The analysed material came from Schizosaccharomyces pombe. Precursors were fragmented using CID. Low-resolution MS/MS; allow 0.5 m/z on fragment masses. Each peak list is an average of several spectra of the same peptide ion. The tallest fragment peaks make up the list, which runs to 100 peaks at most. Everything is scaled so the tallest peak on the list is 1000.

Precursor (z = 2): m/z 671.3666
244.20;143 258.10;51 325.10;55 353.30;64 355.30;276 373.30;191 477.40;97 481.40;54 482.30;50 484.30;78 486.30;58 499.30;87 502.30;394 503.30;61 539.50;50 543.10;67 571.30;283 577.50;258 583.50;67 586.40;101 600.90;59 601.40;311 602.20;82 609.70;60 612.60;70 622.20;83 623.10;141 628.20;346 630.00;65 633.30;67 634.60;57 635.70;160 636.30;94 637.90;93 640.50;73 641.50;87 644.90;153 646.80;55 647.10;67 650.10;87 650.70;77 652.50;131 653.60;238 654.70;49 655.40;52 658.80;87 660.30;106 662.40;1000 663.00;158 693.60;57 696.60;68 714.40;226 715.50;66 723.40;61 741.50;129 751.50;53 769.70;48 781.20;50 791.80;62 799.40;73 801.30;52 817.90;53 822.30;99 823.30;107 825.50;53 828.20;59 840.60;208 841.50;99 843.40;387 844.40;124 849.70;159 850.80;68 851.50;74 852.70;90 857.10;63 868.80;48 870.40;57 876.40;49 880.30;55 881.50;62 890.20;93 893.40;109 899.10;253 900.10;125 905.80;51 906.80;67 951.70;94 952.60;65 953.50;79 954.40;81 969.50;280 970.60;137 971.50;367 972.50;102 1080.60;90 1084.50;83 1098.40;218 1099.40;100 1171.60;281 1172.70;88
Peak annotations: 244.20 [y2], 373.30 [y3], 502.30 [y4], 601.40 [y5], 714.40 [y6], 843.40 [y7], 971.50 [y8], 486.30 [y8(2+)], 1084.50 [y9], 1171.60 [y10], 586.40 [y10(2+)], 258.10 [b3], 499.30 [b5], 628.20 [b6], 741.50 [b7], 840.60 [b8], 969.50 [b9], 484.30 [y4-H2O], 825.50 [y7-H2O], 953.50 [y8-H2O], 353.30 [b4-H2O], 481.40 [b5-H2O], 723.40 [b7-H2O], 1080.60 [b10-H2O], 662.40 [prec-H2O(2+)], 503.30 [y4 M+1], 715.50 [y6 M+1], 841.50 [b8 M+1], 844.40 [y7 M+1], 970.60 [b9 M+1], 972.50 [y8 M+1], 1172.70 [y10 M+1]
Possible peptides:
#1 VASLQELVEEPK (firm, 99%)
PTMs: none
Chemical formula: C59H100N14O21
Theoretical neutral mass: 1340.7187 Da
From protein: Uncharacterized protein C57A7.06 (SPAC57A7.06, P87137)
Location: 733-744
Organism: Schizosaccharomyces pombe
Order taken from the database: V1-A2, P11-K12